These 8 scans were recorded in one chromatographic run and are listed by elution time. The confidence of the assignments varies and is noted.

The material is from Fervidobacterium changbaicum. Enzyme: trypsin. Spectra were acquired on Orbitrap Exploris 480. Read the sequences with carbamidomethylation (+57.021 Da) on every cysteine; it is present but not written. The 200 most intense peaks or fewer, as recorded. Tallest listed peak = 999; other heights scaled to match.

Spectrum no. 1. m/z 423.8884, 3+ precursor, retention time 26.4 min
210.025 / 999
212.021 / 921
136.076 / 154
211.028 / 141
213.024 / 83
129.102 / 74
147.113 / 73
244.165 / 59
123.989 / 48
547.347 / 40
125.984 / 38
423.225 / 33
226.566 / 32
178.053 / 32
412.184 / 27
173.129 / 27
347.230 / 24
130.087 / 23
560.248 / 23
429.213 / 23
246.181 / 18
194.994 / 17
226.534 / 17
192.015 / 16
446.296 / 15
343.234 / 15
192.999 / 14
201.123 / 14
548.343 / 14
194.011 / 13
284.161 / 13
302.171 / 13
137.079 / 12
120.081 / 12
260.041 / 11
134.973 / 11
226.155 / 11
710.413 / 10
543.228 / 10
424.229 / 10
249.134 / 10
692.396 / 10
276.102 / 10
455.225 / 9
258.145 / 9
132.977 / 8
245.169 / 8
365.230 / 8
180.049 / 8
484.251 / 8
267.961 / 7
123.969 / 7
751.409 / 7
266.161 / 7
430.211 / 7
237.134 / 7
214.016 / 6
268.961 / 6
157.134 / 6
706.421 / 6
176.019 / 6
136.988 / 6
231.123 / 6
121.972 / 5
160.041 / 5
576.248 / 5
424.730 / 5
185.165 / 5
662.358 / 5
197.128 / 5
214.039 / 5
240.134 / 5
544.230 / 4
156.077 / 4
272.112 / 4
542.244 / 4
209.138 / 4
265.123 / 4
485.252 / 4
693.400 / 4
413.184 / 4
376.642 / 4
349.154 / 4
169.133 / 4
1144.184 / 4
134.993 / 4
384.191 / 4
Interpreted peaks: Y immonium 136.076, y1-H2O 129.102, y1 147.113, y5 547.347, b4-NH3 412.184, y3 347.230, y1-NH3 130.087, b5 560.248, b4 429.213, y2 246.181, y4 446.296, Y immonium+i 137.079, y6 710.413, b5-NH3 543.228, y6-H2O 692.396, b2 258.145, b2-H2O 240.134, b5-NH3+i 544.230, b5-NH3^2 272.112, b5-H2O 542.244, y6-H2O+i 693.400, b4-NH3+i 413.184
Putative peptide: KEGNMYTVTVK (prob. 0.99)
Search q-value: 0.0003
Observed mass: 1268.643 Da
Residues the ladder does not order: K1-E2, G3-N4

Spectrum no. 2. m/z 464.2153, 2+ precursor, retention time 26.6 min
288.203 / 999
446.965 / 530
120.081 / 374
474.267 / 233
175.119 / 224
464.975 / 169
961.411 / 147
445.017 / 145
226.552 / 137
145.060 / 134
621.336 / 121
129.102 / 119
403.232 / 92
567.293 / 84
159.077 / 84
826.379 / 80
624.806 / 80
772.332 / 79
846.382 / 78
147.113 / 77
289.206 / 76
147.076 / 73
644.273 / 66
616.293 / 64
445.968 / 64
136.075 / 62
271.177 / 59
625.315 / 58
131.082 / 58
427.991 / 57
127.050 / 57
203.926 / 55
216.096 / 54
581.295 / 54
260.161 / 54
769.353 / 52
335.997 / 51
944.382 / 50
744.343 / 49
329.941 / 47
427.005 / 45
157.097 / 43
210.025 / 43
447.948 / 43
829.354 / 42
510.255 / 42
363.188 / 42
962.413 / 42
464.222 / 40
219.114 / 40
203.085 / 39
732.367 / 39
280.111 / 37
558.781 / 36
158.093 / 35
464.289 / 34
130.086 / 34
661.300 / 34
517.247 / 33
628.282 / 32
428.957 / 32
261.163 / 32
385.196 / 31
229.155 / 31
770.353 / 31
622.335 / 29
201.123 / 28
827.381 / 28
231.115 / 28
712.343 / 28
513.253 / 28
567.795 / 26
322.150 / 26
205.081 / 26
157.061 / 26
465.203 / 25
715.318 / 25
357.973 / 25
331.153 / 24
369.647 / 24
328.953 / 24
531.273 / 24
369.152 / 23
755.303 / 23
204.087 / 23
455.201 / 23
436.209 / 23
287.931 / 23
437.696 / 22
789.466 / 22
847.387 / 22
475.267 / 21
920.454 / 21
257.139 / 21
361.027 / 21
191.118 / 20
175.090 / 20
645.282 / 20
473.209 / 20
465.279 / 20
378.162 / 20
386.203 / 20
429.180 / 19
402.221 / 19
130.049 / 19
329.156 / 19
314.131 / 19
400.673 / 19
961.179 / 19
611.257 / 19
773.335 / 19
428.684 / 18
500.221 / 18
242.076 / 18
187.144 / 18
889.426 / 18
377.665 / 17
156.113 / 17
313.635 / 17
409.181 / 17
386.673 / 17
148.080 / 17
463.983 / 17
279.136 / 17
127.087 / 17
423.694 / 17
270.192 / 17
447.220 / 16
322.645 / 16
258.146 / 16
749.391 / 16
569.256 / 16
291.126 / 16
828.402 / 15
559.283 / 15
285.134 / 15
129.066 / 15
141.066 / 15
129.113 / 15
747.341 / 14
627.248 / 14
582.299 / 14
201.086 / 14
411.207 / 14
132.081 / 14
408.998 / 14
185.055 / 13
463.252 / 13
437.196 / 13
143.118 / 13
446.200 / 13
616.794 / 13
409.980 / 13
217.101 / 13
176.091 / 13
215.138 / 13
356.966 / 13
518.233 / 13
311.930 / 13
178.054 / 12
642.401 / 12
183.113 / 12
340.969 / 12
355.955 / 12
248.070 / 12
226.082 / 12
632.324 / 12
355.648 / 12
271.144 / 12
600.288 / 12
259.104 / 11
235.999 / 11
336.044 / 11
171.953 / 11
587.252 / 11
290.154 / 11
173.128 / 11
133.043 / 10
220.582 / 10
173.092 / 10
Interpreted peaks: F immonium 120.081, y1-H2O 129.102, b2 159.077, y8 826.379, y1 147.113, a2 131.082, b3 216.096, y5 581.295, y7 769.353, y4 510.255, y3 363.188, y1-NH3 130.086, y7+i 770.353, y8+i 827.381, y6 712.343, y2-H2O 258.146, b2-H2O 141.066, y5+i 582.299, b3+i 217.101
Putative peptide: TGGMAFSEK (prob. 0.95)
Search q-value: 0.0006
Observed mass: 926.416 Da
Residues the ladder does not order: S7-E8

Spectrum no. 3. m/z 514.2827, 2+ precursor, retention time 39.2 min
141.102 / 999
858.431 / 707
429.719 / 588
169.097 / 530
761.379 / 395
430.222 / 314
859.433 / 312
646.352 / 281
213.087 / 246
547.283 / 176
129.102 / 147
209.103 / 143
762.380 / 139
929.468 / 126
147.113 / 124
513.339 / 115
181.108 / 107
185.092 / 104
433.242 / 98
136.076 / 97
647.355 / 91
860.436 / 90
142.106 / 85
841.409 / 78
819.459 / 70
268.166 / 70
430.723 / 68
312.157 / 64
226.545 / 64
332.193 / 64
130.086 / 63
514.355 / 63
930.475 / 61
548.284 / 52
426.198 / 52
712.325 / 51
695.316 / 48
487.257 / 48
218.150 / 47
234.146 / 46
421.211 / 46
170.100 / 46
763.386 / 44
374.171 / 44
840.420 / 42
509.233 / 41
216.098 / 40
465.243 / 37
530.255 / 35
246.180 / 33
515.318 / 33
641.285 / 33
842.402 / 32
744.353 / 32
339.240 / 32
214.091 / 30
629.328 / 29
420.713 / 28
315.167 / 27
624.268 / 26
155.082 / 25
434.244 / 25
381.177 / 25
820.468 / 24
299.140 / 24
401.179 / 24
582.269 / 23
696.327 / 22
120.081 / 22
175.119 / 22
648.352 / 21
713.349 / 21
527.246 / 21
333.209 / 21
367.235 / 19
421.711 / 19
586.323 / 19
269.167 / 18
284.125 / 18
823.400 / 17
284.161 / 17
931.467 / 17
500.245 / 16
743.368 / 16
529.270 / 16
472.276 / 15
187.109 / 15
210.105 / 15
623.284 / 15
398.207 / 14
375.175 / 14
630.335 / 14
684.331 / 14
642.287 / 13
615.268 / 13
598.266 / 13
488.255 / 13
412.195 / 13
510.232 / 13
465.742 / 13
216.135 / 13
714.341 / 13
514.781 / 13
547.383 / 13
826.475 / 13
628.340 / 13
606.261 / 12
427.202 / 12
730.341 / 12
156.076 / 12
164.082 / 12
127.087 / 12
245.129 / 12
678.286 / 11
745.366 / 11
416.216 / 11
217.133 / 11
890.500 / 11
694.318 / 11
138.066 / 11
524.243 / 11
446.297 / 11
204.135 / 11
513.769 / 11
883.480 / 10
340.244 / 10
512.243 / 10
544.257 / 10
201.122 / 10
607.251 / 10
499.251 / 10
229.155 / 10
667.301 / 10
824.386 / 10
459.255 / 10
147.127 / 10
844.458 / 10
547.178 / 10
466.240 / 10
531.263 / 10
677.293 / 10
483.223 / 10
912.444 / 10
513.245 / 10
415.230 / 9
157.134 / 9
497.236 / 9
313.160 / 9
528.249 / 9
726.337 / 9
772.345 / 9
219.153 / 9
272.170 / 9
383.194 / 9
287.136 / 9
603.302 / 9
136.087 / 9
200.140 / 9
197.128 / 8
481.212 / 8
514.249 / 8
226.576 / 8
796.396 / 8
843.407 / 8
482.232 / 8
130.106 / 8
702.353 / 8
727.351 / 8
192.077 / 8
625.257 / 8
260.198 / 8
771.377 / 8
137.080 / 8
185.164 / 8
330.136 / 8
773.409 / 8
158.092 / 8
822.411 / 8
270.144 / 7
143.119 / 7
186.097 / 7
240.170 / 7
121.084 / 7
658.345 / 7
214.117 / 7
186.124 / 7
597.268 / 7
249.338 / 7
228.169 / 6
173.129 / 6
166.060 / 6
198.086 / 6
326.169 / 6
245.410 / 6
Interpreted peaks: y1-H2O 129.102, b2 209.103, y1 147.113, a2 181.108, y7 819.459, y1-NH3 130.086, y2 234.146, y7+i 820.468, b5 582.269, F immonium 120.081, y3 333.209, b2+i 210.105, y2-H2O 216.135, y8 890.500, y4 446.297, y1-H2O+i 130.106
Putative peptide: HAPFELVSK (prob. 0.85); something else (prob. 0.15)
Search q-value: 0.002
Observed mass: 1026.551 Da
Residues the ladder does not order: P3-E5

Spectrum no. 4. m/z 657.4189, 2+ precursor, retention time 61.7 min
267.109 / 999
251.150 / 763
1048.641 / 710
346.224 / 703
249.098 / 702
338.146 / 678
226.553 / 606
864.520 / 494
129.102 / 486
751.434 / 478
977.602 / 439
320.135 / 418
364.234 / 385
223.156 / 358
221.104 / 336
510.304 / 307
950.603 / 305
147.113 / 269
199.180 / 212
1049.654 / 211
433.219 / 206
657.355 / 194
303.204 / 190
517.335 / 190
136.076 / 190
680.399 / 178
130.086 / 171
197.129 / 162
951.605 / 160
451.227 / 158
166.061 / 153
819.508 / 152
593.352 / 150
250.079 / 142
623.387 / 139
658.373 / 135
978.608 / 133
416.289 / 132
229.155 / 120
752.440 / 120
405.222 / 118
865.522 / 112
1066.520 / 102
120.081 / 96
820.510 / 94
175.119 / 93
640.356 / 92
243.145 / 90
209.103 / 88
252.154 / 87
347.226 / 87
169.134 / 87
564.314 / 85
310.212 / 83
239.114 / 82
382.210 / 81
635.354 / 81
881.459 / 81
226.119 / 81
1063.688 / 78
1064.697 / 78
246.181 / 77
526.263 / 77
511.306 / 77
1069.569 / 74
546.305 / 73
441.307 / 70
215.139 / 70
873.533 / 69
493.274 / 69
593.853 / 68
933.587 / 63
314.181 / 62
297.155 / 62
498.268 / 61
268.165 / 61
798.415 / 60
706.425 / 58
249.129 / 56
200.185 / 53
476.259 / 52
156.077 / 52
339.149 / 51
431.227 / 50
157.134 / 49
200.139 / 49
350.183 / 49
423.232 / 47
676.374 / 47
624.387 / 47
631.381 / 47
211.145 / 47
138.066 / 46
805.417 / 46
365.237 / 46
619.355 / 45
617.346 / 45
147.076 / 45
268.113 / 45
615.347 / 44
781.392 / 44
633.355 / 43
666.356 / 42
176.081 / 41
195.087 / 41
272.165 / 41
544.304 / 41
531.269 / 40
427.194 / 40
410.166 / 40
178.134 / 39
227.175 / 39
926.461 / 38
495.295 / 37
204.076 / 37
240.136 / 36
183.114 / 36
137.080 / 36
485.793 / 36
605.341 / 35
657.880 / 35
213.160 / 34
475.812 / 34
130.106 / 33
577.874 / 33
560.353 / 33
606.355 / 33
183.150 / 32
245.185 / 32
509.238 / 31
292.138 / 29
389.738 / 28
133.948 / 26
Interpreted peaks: b2 251.150, b3-H2O 346.224, b3 364.234, a2 223.156, y9 950.603, y9+i 951.605, b2+i 252.154, b3-H2O+i 347.226, y10 1063.688, y10+i 1064.697, y4 441.307, b8 873.533, b3+i 365.237, y2-H2O 227.175, b9^2 485.793, b5 560.353, y2 245.185
Putative peptide: HLIPVANKPVIL (prob. 0.50); something else (prob. 0.50)
Observed mass: 1312.823 Da

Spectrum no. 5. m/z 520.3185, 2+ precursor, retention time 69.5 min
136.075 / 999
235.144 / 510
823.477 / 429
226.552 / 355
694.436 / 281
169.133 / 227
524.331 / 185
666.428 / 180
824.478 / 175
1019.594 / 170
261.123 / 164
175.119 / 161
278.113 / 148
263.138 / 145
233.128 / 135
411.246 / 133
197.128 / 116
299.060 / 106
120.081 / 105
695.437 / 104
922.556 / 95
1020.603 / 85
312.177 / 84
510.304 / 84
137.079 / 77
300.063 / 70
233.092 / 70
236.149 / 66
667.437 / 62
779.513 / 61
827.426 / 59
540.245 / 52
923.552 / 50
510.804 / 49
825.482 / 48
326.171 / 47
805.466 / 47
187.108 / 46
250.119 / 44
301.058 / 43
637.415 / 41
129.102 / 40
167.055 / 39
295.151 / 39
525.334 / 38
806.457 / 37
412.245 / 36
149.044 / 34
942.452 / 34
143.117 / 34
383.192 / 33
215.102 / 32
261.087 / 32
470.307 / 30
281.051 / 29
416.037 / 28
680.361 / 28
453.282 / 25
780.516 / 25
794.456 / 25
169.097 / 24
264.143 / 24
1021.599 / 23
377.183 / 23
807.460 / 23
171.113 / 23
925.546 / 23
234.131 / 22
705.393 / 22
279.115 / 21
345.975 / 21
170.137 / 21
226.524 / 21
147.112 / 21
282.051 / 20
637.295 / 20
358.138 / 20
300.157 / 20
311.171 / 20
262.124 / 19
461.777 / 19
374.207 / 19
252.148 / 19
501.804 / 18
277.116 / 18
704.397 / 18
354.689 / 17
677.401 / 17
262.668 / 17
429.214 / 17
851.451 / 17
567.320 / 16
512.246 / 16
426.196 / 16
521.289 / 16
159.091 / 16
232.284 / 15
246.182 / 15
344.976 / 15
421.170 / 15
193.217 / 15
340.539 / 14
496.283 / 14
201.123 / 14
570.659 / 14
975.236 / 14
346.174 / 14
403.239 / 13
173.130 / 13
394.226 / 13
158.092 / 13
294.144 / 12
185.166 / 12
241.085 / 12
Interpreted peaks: Y immonium 136.075, y6 666.428, b2 261.123, y1 175.119, a2 233.128, Y immonium+i 137.079, y6+i 667.437, y7 779.513, y4 470.307, y4-NH3 453.282, y7+i 780.516, y8-NH3 925.546, a2+i 234.131, b2+i 262.124, b3 374.207, y1-NH3 158.092
Putative peptide: PYLPVPVVR (prob. 0.30); something else (prob. 0.70)
Observed mass: 1038.622 Da

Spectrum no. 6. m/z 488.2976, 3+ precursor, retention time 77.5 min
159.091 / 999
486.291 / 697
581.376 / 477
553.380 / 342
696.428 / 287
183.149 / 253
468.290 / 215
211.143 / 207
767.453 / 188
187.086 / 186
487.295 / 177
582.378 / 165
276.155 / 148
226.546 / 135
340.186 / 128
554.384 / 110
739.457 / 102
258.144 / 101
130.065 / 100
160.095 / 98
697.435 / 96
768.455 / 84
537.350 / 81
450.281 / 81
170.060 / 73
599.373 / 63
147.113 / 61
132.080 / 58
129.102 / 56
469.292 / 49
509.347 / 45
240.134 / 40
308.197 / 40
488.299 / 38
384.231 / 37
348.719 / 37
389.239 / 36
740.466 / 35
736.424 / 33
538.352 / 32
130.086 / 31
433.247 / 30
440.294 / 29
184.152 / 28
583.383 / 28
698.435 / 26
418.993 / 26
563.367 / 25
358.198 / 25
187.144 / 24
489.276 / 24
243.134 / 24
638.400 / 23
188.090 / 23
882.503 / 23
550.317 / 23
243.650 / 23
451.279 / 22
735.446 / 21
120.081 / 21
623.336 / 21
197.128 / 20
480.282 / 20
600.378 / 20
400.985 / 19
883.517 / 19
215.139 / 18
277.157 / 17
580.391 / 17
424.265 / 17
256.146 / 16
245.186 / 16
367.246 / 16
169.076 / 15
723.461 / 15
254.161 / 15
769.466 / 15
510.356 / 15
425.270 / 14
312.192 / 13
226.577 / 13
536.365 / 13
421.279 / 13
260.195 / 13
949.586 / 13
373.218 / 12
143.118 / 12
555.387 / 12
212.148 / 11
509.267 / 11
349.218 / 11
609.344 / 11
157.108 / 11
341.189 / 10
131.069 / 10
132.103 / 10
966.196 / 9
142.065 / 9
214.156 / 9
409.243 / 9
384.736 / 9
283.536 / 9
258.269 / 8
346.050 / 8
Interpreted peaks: W immonium 159.091, y4 486.291, b5 581.376, a5 553.380, y6 696.428, PI-CO internal 183.149, b4 468.290, PI internal 211.143, b6 767.453, y4+i 487.295, b5+i 582.378, y2 276.155, PIE internal 340.186, a5+i 554.384, a6 739.457, y2-H2O 258.144, W immonium+i 160.095, y6+i 697.435, b6+i 768.455, b4-H2O 450.281, y5 599.373, y1 147.113, y1-H2O 129.102, b4+i 469.292, PIP internal 308.197, parent^3 488.299, b6^2 384.231, y6^2 348.719, y3 389.239, a6+i 740.466, y1-NH3 130.086, y7-NH3^2 433.247, a4 440.294, PI-CO internal+i 184.152, b5+2i 583.383, y6+2i 698.435, b5-H2O 563.367, IT-CO internal 187.144, IE internal 243.134, y7 882.503, y4^2 243.650, IT-H2O internal 197.128, y5+i 600.378, IT internal 215.139, y2+i 277.157, b3 367.246, b2 254.161, PIT internal 312.192, PIPI internal 421.279, a5+2i 555.387, PI internal+i 212.148, y6^2+i 349.218, PIE internal+i 341.189, b6^2+i 384.736
Putative peptide: RPITIWPIPIEK (prob. 0.99)
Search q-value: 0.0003
Observed mass: 1461.871 Da
Residues the ladder does not order: R1-P2

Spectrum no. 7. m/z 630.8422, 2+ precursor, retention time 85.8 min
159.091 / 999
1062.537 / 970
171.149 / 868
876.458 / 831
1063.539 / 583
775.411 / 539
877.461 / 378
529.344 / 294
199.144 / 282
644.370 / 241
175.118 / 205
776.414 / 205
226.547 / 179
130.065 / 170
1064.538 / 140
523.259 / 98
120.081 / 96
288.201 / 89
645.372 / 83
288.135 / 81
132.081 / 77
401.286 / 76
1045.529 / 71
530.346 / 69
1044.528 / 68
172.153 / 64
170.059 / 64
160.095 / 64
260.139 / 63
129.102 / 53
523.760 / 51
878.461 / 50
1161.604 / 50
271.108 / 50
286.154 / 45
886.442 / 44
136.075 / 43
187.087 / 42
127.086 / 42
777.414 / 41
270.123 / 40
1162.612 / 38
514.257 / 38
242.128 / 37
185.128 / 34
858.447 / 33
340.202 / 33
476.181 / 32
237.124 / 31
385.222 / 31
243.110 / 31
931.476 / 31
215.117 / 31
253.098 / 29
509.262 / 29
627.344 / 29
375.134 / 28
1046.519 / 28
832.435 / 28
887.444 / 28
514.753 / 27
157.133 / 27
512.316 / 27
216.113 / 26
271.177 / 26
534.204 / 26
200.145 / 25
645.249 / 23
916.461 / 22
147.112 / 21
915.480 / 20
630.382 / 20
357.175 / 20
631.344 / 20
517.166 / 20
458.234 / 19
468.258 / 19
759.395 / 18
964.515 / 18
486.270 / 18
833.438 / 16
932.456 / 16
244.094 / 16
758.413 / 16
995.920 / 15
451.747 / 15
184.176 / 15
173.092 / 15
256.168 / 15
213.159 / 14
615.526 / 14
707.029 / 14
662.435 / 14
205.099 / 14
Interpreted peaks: W immonium 159.091, y8 1062.537, a2 171.149, y7 876.458, y8+i 1063.539, y6 775.411, y7+i 877.461, y4 529.344, b2 199.144, y5 644.370, y1 175.118, y6+i 776.414, y8+2i 1064.538, y8-NH3^2 523.259, y2 288.201, y5+i 645.372, WT internal 288.135, y3 401.286, y8-H2O+i 1045.529, y4+i 530.346, y8-H2O 1044.528, a2+i 172.153, W immonium+i 160.095, WT-CO internal 260.139, y8-NH3^2+i 523.760, y7+2i 878.461, y9 1161.604, VW internal 286.154, y6+2i 777.414, WT-H2O internal 270.123, y9+i 1162.612, y7-H2O 858.447, TMDQ internal 476.181, b3 385.222, y5-NH3 627.344, MDQ internal 375.134, y4-NH3 512.316, y2-NH3 271.177, b2+i 200.145, DQI internal 357.175, b4-H2O 468.258, b4 486.270, DQ internal 244.094
Putative peptide: VVWTMDQILR (prob. 0.99)
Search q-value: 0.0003
Observed mass: 1259.670 Da
Residues the ladder does not order: none

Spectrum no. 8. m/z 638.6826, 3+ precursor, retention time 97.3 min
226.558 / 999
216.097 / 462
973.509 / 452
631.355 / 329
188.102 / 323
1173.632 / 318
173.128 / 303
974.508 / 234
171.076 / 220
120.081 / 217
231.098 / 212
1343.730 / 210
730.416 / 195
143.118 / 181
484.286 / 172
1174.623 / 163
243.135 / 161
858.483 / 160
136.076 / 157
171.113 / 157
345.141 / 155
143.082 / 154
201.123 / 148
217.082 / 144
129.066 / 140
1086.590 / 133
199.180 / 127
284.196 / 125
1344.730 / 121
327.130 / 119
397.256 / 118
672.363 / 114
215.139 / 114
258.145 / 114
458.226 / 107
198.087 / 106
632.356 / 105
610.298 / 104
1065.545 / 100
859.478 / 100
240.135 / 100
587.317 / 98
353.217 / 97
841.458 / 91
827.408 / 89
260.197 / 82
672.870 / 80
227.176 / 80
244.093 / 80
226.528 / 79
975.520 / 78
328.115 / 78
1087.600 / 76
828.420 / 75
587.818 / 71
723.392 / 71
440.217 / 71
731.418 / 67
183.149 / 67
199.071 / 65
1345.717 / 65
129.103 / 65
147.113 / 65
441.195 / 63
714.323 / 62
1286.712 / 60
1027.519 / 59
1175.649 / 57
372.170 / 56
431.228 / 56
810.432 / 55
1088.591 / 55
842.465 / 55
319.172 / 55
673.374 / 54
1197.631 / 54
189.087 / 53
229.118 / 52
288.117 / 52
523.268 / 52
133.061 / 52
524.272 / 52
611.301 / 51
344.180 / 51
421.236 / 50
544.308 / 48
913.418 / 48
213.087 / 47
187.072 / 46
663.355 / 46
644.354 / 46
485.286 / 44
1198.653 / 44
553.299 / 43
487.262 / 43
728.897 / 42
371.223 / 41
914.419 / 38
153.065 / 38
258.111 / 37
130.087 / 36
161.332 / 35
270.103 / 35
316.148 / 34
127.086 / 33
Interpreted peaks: b2 216.097, y8 973.509, y5 631.355, a2 188.102, y10 1173.632, LS-CO internal 173.128, y8+i 974.508, F immonium 120.081, TE internal 231.098, y12 1343.730, y6 730.416, IG-CO internal 143.118, y4 484.286, EL internal 243.135, y7 858.483, IG internal 171.113, b3 345.141, LS internal 201.123, y9 1086.590, LI-CO internal 199.180, LIG internal 284.196, y12+i 1344.730, b3-H2O 327.130, y3 397.256, y12^2 672.363, EL-CO internal 215.139, GLS internal 258.145, b4 458.226, b2-H2O 198.087, y5+i 632.356, GLS-H2O internal 240.135, y10^2 587.317, y7-NH3 841.458, y2 260.197, y12^2+i 672.870, LI internal 227.176, DQ internal 244.093, y8+2i 975.520, b3-NH3 328.115, y9+i 1087.600, y10^2+i 587.818, b4-H2O 440.217, y6+i 731.418, b2-NH3 199.071, y1-H2O 129.103, y1 147.113, b4-NH3 441.195, y11 1286.712, FSH internal 372.170, b8-H2O 810.432, y7-NH3+i 842.465, y12^2+2i 673.374, ID internal 229.118, TEL internal 344.180, y7-NH3^2 421.236, TE-H2O internal 213.087, y12-H2O^2 663.355, y4+i 485.286, b5-H2O 553.299, y8^2 487.262, y1-NH3 130.087, SID internal 316.148
Putative peptide: NTELIGLSIDQVFSHIK (prob. 0.99)
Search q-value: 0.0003
Observed mass: 1913.026 Da
Residues the ladder does not order: N1-T2